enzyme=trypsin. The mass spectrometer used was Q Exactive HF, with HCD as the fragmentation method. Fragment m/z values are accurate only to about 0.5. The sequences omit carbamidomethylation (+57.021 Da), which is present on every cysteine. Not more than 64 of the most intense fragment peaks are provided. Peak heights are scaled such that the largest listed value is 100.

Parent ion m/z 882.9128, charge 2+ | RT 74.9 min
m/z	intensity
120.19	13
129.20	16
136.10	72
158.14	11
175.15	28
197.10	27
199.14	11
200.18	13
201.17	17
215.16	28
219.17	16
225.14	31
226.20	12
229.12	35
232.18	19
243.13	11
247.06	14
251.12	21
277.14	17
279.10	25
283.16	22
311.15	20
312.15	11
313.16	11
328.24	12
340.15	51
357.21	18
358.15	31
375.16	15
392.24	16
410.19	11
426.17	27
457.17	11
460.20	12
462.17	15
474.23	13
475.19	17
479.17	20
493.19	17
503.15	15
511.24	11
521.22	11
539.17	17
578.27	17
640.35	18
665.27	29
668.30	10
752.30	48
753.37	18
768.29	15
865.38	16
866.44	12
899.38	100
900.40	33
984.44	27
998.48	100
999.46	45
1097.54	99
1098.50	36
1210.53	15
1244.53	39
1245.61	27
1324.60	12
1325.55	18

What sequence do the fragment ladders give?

Precursor m/z 882.9128 at 2+ works out to 1763.811 Da neutral mass.

y series, C-terminal residue first, counted from water plus a proton (19.018):
y1 175.15: +156.13 = R
y2 232.18: +57.03 = G
y3 392.24: +160.06 = C(+57.02)
y4 479.17: +86.93 = S
y5 578.27: +99.10 = V
y6 665.27: +87.00 = S
y7 752.30: +87.03 = S
y8 899.38: +147.08 = F
y9 998.48: +99.10 = V
y10 1097.54: +99.06 = V
y11 1244.53: +146.99 = F
How far from the last y ion to MH+? 520.29 = a gap, not read here

With a proton (1.007) as the starting point, the b ladder from the N-terminus reads:
b2 243.13: +242.12 = a gap that could be E + L/I, or K/Q + N
b3 358.15: +115.02 = D
b4 521.22: +163.07 = Y
b5 668.30: +147.08 = F

That gives [gap 242.12]DYFVVFSSVSCGR; these steps do not settle the rest.

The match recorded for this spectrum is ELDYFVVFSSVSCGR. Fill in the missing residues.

EL weighs 242.127, for the gap of 242.12.
The peptide's calculated mass is 1763.819 Da.

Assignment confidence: 0.99
Assigned peaks:
imm F	120.19
imm Y	136.10
y1-NH3	158.14
y1	175.15
a2	215.16
b2-H2O	225.14
y2	232.18
b2	243.13
b3-H2O	340.15
b3	358.15
y3-NH3	375.16
y3	392.24
y4-NH3	462.17
y4	479.17
a4	493.19
b4-H2O	503.15
b4	521.22
y5	578.27
a5	640.35
y6	665.27
b5	668.30
y7	752.30
y7+i	753.37
y8	899.38
y8+i	900.40
y9	998.48
y9+i	999.46
y10	1097.54
y10+i	1098.50
y11	1244.53
y11+i	1245.61